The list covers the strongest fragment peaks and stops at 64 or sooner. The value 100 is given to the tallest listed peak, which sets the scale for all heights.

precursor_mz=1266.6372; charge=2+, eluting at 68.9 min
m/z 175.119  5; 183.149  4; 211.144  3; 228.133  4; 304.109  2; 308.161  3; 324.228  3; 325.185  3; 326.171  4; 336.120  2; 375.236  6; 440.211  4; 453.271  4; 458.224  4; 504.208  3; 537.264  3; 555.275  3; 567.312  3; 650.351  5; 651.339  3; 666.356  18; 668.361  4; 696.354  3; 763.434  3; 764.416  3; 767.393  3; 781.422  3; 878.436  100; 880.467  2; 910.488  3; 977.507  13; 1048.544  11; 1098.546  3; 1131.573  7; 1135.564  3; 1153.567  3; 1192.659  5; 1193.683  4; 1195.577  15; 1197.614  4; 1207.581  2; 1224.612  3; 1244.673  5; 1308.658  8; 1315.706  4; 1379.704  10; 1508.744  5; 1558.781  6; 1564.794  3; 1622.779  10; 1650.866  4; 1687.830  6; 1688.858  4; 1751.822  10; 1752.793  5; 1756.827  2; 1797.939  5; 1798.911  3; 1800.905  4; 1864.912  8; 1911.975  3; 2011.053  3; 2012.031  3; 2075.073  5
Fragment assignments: 175.12 y1; 375.24 y3; 666.36 y5; 878.44 y7; 977.51 y8; 1048.54 y9; 1195.58 y10; 1308.66 y11; 1379.70 y12; 1508.74 y13; 1622.78 y14; 1751.82 y15; 1864.91 y16; 458.22 b4; 555.28 b5; 668.36 b6; 910.49 b8; 1153.57 b10; 1224.61 b11; 1131.57 y10-CH4SO; 1315.71 y12-CH4SO; 1558.78 y14-CH4SO; 1687.83 y15-CH4SO; 1800.91 y16-CH4SO; 2011.05 y18-CH4SO; 326.17 b3-H2O; 440.21 b4-H2O; 537.26 b5-H2O; 650.35 b6-H2O; 651.34 b6-NH3; 763.43 b7-H2O; 764.42 b7-NH3; 1135.56 b10-H2O; 1207.58 b11-NH3; 183.15 int(PI-CO); 211.14 int(PI); 228.13 int(LN); 324.23 int(PIL); 325.19 int(LNP); 453.27 int(PILE); 504.21 int(PDQY); 567.31 int(PILEN); 696.35 int(PILENE)
Match: ETLNPILENEAIM(+15.99)AVPDQYSIR (confident)
Modified residues: oxidation on M13; Chemical formula: C110H178N28O38S; Theoretical neutral mass: 2531.2578 Da; Bonds covered: 15 of 21; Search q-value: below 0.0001

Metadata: The sample originates from Maribacter sp. MAR_2009_72. Experimental condition: strain: MAR_2009_72 (DSM 29384); material: cells; medium: HaHa_100V with 0.3 g/L casamino acids; treatment: galactose; dose: 2 g/L; time: harvest at OD600 0.25. The proteins had been digested by trypsin. The fragmentation method was HCD, and the measurements were made on Q Exactive HF.